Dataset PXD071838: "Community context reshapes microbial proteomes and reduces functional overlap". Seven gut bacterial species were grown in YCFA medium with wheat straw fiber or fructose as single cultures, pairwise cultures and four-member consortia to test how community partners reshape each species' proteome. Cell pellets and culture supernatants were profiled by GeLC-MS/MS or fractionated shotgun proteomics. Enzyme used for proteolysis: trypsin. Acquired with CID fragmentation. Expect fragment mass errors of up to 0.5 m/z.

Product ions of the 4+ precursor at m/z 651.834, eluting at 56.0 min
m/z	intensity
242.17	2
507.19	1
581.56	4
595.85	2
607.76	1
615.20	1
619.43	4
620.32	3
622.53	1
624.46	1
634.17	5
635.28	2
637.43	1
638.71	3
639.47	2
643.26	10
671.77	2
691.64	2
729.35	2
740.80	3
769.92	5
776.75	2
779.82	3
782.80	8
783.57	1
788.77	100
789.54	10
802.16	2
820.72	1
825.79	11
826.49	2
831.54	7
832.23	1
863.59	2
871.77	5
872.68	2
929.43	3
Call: LQGSFSKDPSTDYQSGLLELYKK
Confidence in the match: very likely, 90%
Molecular formula: C117H182N28O39
Calculated monoisotopic mass: 2603.3119 Da
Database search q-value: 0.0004
Species: Butyrivibrio fibrisolvens
Observed mass: 2603.307 Da
Residues the ladder does not order: L1-Q2, G3-D8, P9-K23
Explained peaks:
  788.77 y21(3+)
  782.80 y21-18(3+) or y21-17(3+)
  871.77 y15(2+)